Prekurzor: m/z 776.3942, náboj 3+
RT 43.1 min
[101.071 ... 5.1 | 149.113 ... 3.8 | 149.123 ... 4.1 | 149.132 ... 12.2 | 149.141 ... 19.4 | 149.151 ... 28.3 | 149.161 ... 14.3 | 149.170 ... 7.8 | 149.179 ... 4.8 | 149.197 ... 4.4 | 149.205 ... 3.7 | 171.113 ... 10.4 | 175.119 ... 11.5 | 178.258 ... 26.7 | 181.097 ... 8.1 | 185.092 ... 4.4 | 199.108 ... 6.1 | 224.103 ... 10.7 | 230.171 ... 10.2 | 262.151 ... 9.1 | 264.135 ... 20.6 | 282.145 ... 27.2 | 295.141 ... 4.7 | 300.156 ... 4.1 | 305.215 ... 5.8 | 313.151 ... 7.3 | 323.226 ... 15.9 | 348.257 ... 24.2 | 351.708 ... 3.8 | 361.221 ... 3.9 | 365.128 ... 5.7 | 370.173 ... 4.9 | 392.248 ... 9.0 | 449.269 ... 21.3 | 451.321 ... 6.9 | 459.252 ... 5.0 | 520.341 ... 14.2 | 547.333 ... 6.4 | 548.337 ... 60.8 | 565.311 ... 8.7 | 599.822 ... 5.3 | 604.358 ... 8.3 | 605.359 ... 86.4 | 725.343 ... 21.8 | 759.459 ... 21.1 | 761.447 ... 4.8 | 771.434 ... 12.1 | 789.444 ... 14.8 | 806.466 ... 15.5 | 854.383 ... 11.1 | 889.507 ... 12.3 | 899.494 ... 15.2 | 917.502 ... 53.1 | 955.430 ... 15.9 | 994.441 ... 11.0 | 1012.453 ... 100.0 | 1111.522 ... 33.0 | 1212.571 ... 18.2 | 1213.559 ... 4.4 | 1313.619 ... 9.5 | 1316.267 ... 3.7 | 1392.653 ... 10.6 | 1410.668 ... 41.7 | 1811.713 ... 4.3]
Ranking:
1) (tmtpro)-SGVGPSQPTTVGTEC(cam)GFVSR: 0.99
Molecular formula: C92[13C]7H160N26[15N]2O34S | Calculated monoisotopic mass: 2326.1548 Da | Mass error: +2.6 ppm | Backbone bonds with an ion: 17 of 19 | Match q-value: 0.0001 | Protein: Microtubule-associated protein (Map4, A0A0G2JFH2) | Location: 171-190 | Species: Mus musculus | Neutral mass: 2326.161 Da
Peak identities: 1012.45 [y9], 605.36 [b4], 548.34 [b3], 917.50 [b7], 1410.67 [y13], 1111.52 [y10], 282.15 [PTT-H2O internal], 725.34 [y6], 449.27 [b2], 1212.57 [y11], 955.43 [y8], 899.49 [b7-H2O], 789.44 [b6], 520.34 [a3], 889.51 [a7], 771.43 [b6-H2O], 175.12 [y1], 854.38 [y7], 994.44 [y9-H2O], 1392.65 [y13-H2O], 171.11 [PT-CO internal], 1313.62 [y12], 262.15 [y2], 392.25 [b1], 565.31 [y5], 181.10 [PT-H2O internal], 313.15 [PSQ internal], 199.11 [PT internal], 305.22 [intact tag], 365.13 [C(cam)GF internal], 101.07 [Imm-Q], 370.17 [GPSQ internal], 761.45 [a6], 295.14 [PSQ-H2O internal], 185.09 [PS internal], 300.16 [PTT internal], 361.22 [y3]

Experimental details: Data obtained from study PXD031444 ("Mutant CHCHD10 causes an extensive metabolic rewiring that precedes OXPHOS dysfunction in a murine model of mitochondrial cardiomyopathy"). The sample was prepared from Mus musculus. Sample details: material: heart. Proteins were subjected to digestion with trypsin. Instrument: Orbitrap Fusion Lumos, HCD.